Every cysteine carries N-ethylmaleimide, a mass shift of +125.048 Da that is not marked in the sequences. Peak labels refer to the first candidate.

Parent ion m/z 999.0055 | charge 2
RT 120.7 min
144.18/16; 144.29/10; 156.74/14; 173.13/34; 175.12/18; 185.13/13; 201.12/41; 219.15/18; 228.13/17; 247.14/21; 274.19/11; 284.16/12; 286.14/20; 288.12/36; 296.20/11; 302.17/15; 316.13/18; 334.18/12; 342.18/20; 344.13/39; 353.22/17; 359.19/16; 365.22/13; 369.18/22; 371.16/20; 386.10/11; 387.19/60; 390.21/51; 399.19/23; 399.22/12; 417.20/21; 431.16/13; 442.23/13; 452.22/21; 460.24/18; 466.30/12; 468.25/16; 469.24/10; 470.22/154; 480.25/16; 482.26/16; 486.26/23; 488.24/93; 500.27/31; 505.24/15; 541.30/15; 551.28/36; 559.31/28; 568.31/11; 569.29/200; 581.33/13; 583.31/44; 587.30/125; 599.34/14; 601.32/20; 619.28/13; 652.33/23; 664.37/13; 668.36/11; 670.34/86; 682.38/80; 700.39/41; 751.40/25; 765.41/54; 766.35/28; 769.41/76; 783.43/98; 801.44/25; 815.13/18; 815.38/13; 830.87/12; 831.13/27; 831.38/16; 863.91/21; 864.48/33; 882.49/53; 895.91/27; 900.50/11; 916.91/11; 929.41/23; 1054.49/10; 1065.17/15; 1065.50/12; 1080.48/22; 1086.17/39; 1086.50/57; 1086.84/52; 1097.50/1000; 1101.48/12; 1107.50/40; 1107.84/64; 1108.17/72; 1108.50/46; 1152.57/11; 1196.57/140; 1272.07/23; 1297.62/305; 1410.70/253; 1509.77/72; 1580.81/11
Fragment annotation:
mz,ion
173.13,a2+
175.12,y1+
201.12,b2+
284.16,b3-H2O+
286.14,internal DAV
288.12,internal TDA
302.17,b3+
387.19,internal TDAV
390.21,y3+
399.19,b4-H2O+
399.22,internal DAVI
417.20,b4+
460.24,a5+
470.22,b5-H2O+
488.24,b5+
505.24,y4+
559.31,a6+
569.29,b6-H2O+
587.30,b6+
619.28,y5+
682.38,b7-H2O+
700.39,b7+
766.35,y6+
783.43,b8-H2O+
801.44,b8+
882.49,b9-H2O+
900.50,b9+
929.41,y7+
1080.48,y9-NH3+
1097.50,y9+
1196.57,y10+
1297.62,y11+
1410.70,y12+
1509.77,y13+
1580.81,y14+
Best candidate: SITDAVITVPAYFNDSQR
Estimated confidence: near certain, 99%
Molecular formula: C88H137N23O30 | Monoisotopic mass: 1995.9902 Da | Precursor error: +3.1 ppm | Backbone bonds with an ion: 14 of 17 | Neutral mass: 1995.996 Da

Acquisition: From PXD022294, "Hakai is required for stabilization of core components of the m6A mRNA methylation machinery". Material from Drosophila melanogaster was analysed. Recorded for this sample: strain: S2R+; material: cells; silac mix: Hakai knockdown (heavy) vs lacZ control knockdown (light), forward. The protease used was trypsin. Instrument: Q Exactive Plus; fragmentation: HCD.